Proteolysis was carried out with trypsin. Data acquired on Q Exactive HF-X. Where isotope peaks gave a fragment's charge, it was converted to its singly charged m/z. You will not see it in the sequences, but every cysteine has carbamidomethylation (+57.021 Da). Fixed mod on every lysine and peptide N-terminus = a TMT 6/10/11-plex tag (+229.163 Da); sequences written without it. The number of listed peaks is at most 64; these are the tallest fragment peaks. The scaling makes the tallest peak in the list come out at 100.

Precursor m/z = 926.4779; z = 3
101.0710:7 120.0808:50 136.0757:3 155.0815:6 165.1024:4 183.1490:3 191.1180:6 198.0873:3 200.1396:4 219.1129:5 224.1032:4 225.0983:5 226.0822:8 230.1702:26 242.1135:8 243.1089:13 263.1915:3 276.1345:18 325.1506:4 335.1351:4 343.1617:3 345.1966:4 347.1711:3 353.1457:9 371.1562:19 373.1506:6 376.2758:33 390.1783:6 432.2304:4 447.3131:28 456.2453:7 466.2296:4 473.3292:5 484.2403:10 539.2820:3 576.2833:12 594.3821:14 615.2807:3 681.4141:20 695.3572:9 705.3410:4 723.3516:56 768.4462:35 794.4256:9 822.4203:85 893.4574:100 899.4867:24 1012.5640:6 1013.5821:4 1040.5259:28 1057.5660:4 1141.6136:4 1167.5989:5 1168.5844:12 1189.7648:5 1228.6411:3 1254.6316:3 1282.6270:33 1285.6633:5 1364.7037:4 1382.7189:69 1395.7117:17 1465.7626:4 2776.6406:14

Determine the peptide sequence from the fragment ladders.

Precursor m/z = 926.4779, charge = 3+, neutral mass = 2776.412 Da.

y ladder from the C-terminus, baseline water + proton = 19.018:
y1 376.2758: +357.2580 = K(+229.16)
y2 447.3131: +71.0373 = A
y3 594.3821: +147.0690 = F
y4 681.4141: +87.0320 = S
y5 768.4462: +87.0321 = S
y6 899.4867: +131.0405 = M
y7 1012.5640: +113.0773 = L/I
y8 1141.6136: +129.0496 = E
y9 1228.6411: +87.0275 = S
y10 1285.6633: +57.0222 = G
y11 1382.7189: +97.0556 = P
Gap from the last y ion to MH+: 1394.70 = a stretch that the mass alone does not identify

b series, N-terminal residue first, counted from a proton (1.007):
b1 345.1966: +344.1893 = D with the terminal +229.16
b2 432.2304: +87.0338 = S
b4 576.2833: +144.0529 = a mass that would fit G + S
b5 723.3516: +147.0683 = F
b6 822.4203: +99.0687 = V
b7 893.4574: +71.0371 = A
b8 1040.5259: +147.0685 = F
b9 1168.5844: +128.0585 = Q
b10 1282.6270: +114.0426 = N
b11 1395.7117: +113.0847 = L/I

Partial sequence: DS<gap 144.0529>FVAFQNLPGSELMSSFAK. Read L as L or I.

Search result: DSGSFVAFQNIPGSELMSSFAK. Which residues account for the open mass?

144.0529 Da is GS, whose residues add up to 144.053.
Whole peptide: calculated 2776.415 Da, measured 2776.412.

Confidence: near certain
Marked peaks: y1 (376.2758) | y2 (447.3131) | y3 (594.3821) | y4 (681.4141) | y5 (768.4462) | y6 (899.4867) | y7 (1012.5640) | y8 (1141.6136) | y9 (1228.6411) | y10 (1285.6633) | y11 (1382.7189) | b1 (345.1966) | b2 (432.2304) | b4 (576.2833) | b5 (723.3516) | b6 (822.4203) | b7 (893.4574) | b8 (1040.5259) | b9 (1168.5844) | b10 (1282.6270) | b11 (1395.7117) | y11-H2O (1364.7037) | b5-H2O (705.3410) | a5 (695.3572) | a6 (794.4256) | a10 (1254.6316) | int. PG (155.0815) | int. AF-CO (191.1180) | int. AF (219.1129) | int. PGS-H2O (224.1032) | int. PGS (242.1135) | int. QN (243.1089) | int. FQ (276.1345) | int. AFQ (347.1711) | int. PGSE (371.1562) | int. FQN (390.1783) | int. PGSEL (484.2403) | int. PGSELM (615.2807) | imm(Q) (101.0710) | imm(F) (120.0808) | cleaved tag (230.1702)